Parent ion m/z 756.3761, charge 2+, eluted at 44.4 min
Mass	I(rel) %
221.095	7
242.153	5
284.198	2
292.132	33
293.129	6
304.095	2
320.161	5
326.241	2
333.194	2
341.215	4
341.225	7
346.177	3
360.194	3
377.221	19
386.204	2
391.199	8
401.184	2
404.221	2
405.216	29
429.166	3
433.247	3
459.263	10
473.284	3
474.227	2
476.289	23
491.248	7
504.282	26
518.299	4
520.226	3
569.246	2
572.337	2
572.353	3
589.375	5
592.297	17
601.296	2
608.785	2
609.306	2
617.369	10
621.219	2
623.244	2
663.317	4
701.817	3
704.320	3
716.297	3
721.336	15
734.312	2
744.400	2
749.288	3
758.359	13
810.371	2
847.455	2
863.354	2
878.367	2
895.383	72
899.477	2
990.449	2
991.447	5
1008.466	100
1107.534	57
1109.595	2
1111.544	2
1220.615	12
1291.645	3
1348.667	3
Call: YGALVIC[Propionamide]ETSEQK [almost certain, 99%]
Mass error: +2.6 ppm; Bonds covered: 10 of 12; Species: Homo sapiens; Stretches of unproven order: E11-K13
Marked peaks: 221.10 b2, 284.20 int ALV, 292.13 b3, 304.10 int C[Propionamide]E, 377.22 a4, 386.20 y3-H2O, 404.22 y3, 405.22 b4, 474.23 y4-NH3, 476.29 a5, 491.25 y4, 504.28 b5, 589.38 a6, 592.30 y5, 617.37 b6, 704.32 y6-NH3, 721.34 y6, 878.37 y7-NH3, 895.38 y7, 990.45 y8-H2O, 991.45 y8-NH3, 1008.47 y8, 1107.53 y9, 1220.62 y10, 1291.65 y11, 1348.67 y12

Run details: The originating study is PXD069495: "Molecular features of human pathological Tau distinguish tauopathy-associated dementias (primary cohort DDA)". organism=Homo sapiens. Enzyme used for proteolysis: trypsin. Instrument of acquisition: timsTOF Pro.